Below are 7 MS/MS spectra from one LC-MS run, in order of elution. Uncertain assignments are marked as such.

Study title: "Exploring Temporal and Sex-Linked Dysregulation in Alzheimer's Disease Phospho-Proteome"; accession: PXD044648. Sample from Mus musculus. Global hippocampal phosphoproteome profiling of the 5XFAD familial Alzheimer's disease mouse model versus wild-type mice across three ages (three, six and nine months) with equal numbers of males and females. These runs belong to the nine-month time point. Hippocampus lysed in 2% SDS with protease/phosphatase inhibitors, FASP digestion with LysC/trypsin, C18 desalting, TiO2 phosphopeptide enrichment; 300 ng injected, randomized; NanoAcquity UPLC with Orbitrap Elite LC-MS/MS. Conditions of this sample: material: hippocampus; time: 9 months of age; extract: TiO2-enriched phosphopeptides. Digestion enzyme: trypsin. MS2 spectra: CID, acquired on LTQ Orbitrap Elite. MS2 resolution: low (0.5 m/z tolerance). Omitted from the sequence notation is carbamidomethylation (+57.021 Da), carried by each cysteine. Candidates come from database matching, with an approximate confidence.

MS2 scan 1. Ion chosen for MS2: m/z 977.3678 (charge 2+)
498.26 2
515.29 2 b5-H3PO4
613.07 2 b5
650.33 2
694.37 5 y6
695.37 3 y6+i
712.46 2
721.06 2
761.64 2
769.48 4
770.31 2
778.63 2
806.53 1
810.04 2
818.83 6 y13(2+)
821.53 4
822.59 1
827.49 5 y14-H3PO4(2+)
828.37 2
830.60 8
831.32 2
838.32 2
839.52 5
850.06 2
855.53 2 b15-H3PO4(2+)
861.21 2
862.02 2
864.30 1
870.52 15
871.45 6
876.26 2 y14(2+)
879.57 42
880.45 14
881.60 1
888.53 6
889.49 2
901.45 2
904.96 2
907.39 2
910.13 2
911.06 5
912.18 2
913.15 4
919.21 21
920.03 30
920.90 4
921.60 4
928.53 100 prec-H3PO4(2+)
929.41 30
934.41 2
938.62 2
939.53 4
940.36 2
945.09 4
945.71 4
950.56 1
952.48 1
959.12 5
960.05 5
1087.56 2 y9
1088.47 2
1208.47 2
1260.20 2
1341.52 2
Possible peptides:
- SDDS[+79.9663]KSS[+79.9663]S[+79.9663]PEPVTHLK [40%]
- SDDS[+79.9663]KS[+79.9663]SS[+79.9663]PEPVTHLK [30%]
The site of the modification is ambiguous.

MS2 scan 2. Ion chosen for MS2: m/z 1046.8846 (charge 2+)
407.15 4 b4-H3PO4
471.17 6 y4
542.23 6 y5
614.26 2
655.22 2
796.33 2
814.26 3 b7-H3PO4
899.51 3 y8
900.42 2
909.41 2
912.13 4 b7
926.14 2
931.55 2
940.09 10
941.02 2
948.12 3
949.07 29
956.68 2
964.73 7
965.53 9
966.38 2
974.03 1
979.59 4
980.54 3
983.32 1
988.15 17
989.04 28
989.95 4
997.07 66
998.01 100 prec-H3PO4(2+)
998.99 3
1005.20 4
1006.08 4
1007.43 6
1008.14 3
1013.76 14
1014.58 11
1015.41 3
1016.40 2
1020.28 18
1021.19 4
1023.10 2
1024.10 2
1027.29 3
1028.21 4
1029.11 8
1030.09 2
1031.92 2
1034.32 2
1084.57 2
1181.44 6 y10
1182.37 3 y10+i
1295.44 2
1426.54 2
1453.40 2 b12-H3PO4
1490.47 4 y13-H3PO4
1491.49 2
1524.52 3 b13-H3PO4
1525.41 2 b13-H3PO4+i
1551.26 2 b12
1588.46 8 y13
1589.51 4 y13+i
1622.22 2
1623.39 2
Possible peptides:
- HS[+79.9663]SLPT[+79.9663]ES[+79.9663]DEDIAPAQR [60%]
- HSS[+79.9663]LPT[+79.9663]ES[+79.9663]DEDIAPAQR [35%]
The site of the modification is ambiguous.
Protein match: AP-3 complex subunit delta-1 (Ap3d1, O54774); Position in protein: 753-769; Species: Mus musculus

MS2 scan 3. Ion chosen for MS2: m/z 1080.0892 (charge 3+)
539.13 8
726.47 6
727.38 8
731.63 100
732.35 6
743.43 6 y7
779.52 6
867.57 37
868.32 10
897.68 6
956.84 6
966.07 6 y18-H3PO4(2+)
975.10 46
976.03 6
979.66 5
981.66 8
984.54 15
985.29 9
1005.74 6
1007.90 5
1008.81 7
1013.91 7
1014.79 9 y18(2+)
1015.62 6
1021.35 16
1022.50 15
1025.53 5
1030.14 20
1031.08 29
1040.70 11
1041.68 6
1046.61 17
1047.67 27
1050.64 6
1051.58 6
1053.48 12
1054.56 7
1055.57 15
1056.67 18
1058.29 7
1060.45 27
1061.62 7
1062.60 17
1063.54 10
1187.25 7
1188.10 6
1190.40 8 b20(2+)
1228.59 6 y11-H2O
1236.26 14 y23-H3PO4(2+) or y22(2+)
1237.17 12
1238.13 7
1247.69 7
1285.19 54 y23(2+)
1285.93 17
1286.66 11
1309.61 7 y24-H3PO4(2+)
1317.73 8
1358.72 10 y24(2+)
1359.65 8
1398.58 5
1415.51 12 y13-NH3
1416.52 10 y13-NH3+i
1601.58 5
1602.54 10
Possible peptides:
- MNEFFPVDDNNEGT[+79.9663]DADMKEDSEGPEPK picked at isotope +1 [40%]
- MNEFFPVDDNNEGTDADMKEDS[+79.9663]EGPEPK picked at isotope +1 [30%]
- MN[+0.9840]EFFPVDDNNEGT[+79.9663]DADMKEDSEGPEPK [10%]
- MNEFFPVDDN[+0.9840]NEGT[+79.9663]DADMKEDSEGPEPK [5%]
Protein match: ADP-ribose glycohydrolase MACROD2 (Macrod2, Q3UYG8); Position in protein: 236-263; Species: Mus musculus

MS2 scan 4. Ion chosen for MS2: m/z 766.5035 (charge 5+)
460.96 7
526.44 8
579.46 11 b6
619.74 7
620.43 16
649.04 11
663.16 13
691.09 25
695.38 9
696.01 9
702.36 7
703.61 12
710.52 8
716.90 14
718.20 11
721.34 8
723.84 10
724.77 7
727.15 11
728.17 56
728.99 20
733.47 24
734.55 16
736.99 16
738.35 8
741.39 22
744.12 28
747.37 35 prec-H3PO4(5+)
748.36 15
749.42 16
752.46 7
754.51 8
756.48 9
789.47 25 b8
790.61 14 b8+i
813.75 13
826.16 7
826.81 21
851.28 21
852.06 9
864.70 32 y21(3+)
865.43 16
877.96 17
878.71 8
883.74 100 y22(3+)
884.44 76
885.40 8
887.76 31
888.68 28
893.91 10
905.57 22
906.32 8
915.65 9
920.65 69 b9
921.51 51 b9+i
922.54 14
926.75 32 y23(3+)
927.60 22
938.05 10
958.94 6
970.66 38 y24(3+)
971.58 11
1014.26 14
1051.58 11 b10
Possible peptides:
- LPAPSLPLMMEGN[+0.9840]GNGHEHCSDCENEEDNS[+79.9663]HNR [20%]
- LPAPSLPLMMEGNGN[+0.9840]GHEHCSDCENEEDNS[+79.9663]HNR [15%]
- LPAPSLPLMMEGNGNGHEHCS[+79.9663]DCENEEDNSHNR picked at isotope +1 [15%]
- LPAPSLPLMMEGNGNGHEHCSDCENEEDNS[+79.9663]HNR picked at isotope +1 [10%]

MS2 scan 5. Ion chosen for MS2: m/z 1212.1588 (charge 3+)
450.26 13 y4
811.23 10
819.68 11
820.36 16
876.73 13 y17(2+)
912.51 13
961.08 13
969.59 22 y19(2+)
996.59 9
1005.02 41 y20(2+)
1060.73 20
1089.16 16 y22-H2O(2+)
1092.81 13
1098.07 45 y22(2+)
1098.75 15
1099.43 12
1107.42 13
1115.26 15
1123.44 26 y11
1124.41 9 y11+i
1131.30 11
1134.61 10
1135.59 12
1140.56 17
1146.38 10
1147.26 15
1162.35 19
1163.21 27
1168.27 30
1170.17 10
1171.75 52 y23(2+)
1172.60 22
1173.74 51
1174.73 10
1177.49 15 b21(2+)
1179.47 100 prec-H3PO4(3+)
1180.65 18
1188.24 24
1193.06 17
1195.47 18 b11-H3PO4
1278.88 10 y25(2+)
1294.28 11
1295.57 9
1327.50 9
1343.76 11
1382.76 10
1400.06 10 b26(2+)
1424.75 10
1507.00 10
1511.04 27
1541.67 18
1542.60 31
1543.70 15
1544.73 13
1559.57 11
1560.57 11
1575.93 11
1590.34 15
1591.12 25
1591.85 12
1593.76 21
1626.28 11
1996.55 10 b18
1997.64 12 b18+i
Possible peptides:
- LSQTAS[+79.9663]EDS[+79.9663]DVFGEADAIQNN[+0.9840]GTSAEDTAVTDSK [40%]
- LSQTAS[+79.9663]EDS[+79.9663]DVFGEADAIQN[+0.9840]NGTSAEDTAVTDSK [10%]

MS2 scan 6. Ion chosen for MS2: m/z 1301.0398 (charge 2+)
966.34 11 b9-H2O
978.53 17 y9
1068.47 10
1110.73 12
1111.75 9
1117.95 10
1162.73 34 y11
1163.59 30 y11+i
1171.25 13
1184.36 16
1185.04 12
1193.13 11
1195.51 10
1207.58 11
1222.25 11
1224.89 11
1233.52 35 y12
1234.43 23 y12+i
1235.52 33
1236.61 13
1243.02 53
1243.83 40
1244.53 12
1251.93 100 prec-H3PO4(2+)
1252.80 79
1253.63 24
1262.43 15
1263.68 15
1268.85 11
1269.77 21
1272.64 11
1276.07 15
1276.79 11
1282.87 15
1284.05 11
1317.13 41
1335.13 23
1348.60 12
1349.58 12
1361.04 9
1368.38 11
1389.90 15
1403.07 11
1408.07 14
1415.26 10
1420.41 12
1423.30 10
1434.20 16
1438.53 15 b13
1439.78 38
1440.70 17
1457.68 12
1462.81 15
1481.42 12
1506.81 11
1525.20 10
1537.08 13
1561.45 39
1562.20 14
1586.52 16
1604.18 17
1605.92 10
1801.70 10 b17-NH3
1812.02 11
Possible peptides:
- EKEPAEGNES[+79.9663]SEAPSPVNAMNSFV picked at isotope +1 [25%]
- EKEPAEGNESS[+79.9663]EAPSPVN[+0.9840]AMNSFV [15%]
- EKEPAEGNESS[+79.9663]EAPSPVNAMNSFV picked at isotope +1 [10%]
- EKEPAEGN[+0.9840]ESS[+79.9663]EAPSPVNAMNSFV [5%]

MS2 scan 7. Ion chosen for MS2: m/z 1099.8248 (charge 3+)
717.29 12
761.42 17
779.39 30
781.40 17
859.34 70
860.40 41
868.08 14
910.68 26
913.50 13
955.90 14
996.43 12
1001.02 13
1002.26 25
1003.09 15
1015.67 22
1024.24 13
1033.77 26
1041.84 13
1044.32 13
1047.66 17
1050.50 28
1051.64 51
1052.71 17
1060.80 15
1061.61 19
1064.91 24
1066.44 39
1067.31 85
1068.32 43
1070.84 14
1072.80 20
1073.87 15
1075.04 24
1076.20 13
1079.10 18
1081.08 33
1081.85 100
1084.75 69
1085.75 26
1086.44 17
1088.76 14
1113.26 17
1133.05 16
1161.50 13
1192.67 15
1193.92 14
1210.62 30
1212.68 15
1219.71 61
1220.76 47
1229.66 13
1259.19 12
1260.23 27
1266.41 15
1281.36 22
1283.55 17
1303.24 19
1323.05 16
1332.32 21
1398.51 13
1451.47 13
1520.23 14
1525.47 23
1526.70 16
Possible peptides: unknown